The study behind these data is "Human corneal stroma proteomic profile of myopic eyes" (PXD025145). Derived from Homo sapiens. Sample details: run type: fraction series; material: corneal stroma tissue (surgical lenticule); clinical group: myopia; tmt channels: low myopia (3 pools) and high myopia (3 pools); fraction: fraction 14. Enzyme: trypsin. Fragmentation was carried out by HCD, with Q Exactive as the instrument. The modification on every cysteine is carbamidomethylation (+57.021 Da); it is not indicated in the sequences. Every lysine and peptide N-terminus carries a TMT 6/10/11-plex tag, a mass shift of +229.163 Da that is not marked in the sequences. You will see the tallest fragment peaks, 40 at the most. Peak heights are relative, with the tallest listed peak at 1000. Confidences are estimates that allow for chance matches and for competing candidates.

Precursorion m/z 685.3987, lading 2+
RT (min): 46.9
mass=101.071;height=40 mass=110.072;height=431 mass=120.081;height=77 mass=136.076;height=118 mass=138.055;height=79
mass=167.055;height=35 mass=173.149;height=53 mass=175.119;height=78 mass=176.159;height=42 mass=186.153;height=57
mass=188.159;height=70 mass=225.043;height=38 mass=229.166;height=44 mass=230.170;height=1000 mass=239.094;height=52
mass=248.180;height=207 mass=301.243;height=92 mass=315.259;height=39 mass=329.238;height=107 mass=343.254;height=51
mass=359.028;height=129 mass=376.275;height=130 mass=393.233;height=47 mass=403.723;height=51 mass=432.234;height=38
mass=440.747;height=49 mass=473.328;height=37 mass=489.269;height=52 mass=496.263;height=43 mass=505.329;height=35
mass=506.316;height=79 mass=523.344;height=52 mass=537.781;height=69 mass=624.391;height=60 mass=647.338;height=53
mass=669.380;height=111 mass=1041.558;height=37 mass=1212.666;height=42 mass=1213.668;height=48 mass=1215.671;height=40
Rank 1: VCASVTFK
Estimated confidence: very high, 99%
Not ruled out: none close
Share of listed intensity explained: 45% | Cleavages seen: 6 of 7 | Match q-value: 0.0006 | Organism: Homo sapiens | Precursor neutral mass: 1368.783 Da
Matched peaks:
- 120.081: imm. F
- 230.170: tag ion
- 301.243: a_1
- 329.238: b_1
- 376.275: y_1
- 489.269: b_2
- 505.329: y_2-H2O
- 506.316: y_2-NH3
- 523.344: y_2
- 624.391: y_3
- 647.338: b_4
- 1041.558: y_7